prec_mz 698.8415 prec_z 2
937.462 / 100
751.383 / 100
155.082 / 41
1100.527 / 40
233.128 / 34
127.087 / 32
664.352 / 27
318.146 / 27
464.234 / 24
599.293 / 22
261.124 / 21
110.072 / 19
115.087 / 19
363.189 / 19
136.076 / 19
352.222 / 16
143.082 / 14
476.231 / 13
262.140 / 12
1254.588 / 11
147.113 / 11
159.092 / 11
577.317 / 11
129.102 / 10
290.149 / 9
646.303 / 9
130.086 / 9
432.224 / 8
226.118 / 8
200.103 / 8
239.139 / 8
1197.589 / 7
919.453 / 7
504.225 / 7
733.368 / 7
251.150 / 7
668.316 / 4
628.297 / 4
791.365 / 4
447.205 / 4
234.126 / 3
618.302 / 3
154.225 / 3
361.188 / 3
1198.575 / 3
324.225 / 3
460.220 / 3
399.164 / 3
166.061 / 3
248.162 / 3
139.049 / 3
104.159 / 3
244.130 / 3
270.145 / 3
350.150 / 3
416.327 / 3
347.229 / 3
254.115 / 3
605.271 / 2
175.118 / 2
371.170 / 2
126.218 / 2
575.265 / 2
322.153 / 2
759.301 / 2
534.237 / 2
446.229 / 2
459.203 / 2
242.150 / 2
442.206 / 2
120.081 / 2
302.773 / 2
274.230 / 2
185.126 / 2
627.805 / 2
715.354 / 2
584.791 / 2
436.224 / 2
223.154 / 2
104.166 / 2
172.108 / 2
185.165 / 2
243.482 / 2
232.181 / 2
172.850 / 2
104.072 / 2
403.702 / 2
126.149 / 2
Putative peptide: AAGPYWSSLTTDK
Estimated confidence: very high, 99%
PTMs: none
Matched intensity: 80%
Bond coverage: 11 of 12
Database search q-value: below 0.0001
Taxon: Drosophila melanogaster
Precursor neutral mass: 1395.668 Da
Labelled peaks: 115.09: a2+, 127.09: int(GP-CO), 129.10: y1-H2O+, 130.09: y1-NH3+, 136.08: imm Y, 143.08: b2+, 147.11: y1+, 155.08: int(GP), 159.09: imm W, 172.11: a3+, 200.10: b3+, 226.12: int(AGP), 233.13: int(PY-CO), 244.13: y2-H2O+, 261.12: int(PY), 262.14: y2+, 318.15: int(GPY), 322.15: int(YW-CO), 350.15: int(YW), 363.19: y3+, 432.22: a5+, 442.21: b5-H2O+, 446.23: y4-H2O+, 447.21: y4-NH3+, 460.22: b5+, 464.23: y4+, 504.23: int(GPYW), 534.24: int(PYWS), 577.32: y5+, 599.29: y10++, 618.30: a6+, 627.81: y11++, 646.30: b6+, 664.35: y6+, 733.37: y7-H2O+, 751.38: y7+, 919.45: y8-H2O+, 937.46: y8+, 1100.53: y9+, 1197.59: y10+, 1254.59: y11+

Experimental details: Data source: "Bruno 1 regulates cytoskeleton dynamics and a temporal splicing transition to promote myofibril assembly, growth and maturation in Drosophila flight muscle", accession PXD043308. The sample comes from Drosophila melanogaster. Sample details: material: flight muscle. Enzyme used for proteolysis: trypsin. MS2 spectra: HCD, acquired on Q Exactive HF.